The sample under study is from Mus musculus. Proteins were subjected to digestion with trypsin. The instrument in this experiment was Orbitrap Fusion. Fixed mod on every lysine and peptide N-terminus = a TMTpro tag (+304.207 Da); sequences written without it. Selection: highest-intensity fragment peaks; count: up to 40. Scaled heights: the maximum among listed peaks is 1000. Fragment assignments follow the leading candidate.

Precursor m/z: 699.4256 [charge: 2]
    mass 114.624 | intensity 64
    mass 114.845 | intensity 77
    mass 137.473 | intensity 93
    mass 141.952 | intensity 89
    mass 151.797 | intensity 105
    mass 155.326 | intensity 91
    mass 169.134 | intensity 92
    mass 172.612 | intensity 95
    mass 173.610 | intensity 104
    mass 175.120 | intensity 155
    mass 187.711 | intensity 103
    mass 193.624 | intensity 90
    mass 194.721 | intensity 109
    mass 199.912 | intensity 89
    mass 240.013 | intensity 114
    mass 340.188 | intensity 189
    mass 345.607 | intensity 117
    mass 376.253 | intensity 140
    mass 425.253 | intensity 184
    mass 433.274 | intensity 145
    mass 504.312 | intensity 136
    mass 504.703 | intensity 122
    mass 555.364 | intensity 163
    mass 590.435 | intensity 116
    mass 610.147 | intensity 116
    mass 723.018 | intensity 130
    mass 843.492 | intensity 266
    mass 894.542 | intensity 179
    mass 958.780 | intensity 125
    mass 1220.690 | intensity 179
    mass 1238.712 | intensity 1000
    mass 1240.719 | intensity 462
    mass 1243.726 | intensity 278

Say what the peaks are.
{"175.120": "y1 +R", "555.364": "y5", "894.542": "y8 +PLE", "376.253": "b1 +A", "433.274": "b2 +G", "504.312": "b3 +A", "843.492": "b6 +PLE", "425.253": "y4-NH3", "340.188": "internal PLE"}

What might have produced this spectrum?
AGAPLEIPVAR, high, 99%

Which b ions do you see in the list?
b1, b2, b3 and b6.

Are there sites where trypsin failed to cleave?
Zero missed sites.